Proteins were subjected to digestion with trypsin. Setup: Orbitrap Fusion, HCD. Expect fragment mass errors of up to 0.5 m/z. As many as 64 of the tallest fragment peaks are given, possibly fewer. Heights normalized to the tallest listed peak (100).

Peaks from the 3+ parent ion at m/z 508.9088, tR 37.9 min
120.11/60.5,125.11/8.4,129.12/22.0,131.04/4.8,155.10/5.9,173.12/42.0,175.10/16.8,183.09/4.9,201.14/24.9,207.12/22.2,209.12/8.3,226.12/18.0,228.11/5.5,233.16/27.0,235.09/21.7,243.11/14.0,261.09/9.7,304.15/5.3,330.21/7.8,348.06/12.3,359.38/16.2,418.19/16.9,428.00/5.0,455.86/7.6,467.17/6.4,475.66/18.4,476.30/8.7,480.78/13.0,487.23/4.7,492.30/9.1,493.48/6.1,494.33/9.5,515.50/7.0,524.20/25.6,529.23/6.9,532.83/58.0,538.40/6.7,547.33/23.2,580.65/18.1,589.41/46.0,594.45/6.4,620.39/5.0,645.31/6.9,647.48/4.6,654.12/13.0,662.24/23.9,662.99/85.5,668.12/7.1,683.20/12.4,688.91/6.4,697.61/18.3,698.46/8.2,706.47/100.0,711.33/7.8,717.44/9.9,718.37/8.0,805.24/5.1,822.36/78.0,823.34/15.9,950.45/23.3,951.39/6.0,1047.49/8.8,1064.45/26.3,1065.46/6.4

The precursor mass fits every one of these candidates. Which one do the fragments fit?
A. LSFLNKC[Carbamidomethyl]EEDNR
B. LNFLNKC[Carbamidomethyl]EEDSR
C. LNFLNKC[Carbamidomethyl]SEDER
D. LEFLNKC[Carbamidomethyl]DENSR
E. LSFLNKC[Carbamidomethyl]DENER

(E)
A count of matched b and y ions gives 12 for A, 3 for B, 4 for C, 4 for D and 16 for E.

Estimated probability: 99%
Fragment matches:
Imm-F: 120.11
a2: 173.12
y1: 175.10
b2-H2O: 183.09
b2: 201.14
y2: 304.15
b3-H2O: 330.21
b3: 348.06
y3: 418.19
y7^2: 475.66
b8-H2O^2: 480.78
y4-H2O: 529.23
y8^2: 532.83
y4 or a5: 547.33
y9^2: 589.41
y5-NH3: 645.31
y5: 662.24
y10^2: 662.99
y11^2: 706.47
y6: 822.36
y6 isotope: 823.34
y7: 950.45
y7 isotope: 951.39
y8: 1064.45
y8 isotope: 1065.46